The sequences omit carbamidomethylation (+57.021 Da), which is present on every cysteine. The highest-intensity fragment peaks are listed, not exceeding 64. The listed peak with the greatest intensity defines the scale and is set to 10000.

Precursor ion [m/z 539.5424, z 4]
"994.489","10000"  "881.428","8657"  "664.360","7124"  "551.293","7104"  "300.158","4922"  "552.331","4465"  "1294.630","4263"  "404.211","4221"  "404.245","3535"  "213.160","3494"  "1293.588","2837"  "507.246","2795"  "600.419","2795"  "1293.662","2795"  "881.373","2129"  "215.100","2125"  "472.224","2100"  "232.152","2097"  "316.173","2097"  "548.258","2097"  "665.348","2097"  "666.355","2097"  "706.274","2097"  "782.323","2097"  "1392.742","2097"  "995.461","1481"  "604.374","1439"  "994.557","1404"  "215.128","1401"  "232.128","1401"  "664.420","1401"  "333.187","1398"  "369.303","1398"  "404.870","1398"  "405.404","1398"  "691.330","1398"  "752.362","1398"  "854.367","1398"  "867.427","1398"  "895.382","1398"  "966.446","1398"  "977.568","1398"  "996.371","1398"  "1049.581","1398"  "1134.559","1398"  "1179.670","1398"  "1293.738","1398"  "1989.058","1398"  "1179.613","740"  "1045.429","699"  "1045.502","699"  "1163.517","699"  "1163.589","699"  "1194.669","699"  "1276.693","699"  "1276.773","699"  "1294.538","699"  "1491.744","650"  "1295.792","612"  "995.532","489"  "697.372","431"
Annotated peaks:
- y3, 333.187
- y4, 404.211
- y5, 551.293
- y6, 664.360
- y9, 977.568
- b2, 213.160
- b7, 752.362
- b8, 881.373
- b9, 994.489
- b12, 1293.662
- b13, 1392.742
- b14, 1491.744
- y3-NH3, 316.173
- b16-H2O(2+), 867.427
- internal-IAD, 300.158
What it could be: {"VITDHGEELIADVVLFATGR": "99%"}
Calculated monoisotopic mass: 2154.1321 Da
Mass error: +3.9 ppm
Intensity explained: 39%
Bonds covered: 11 of 19
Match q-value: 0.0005
Protein: Glutathione reductase (COLO4_20266, A0A1R3J0S5)
Taxon: Corchorus olitorius
Order not fixed by the main ion series: V1-I2, T3-E7, I10-A11, T18-R20

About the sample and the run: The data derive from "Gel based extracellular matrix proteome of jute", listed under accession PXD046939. The specimen is from Corchorus olitorius. Seedling ECM isolated by grinding, washing, CaCl2 extraction, filtration, concentration and dialysis; 1-D SDS-PAGE, Coomassie staining, in-gel trypsin digestion of bands; Eksigent nanoLC C18 on TripleTOF 6600, positive IDA mode. Sample conditions: strain: O-4; material: seedling. Proteins were cut into peptides with trypsin. Measurements were performed with TripleTOF 6600 as the instrument.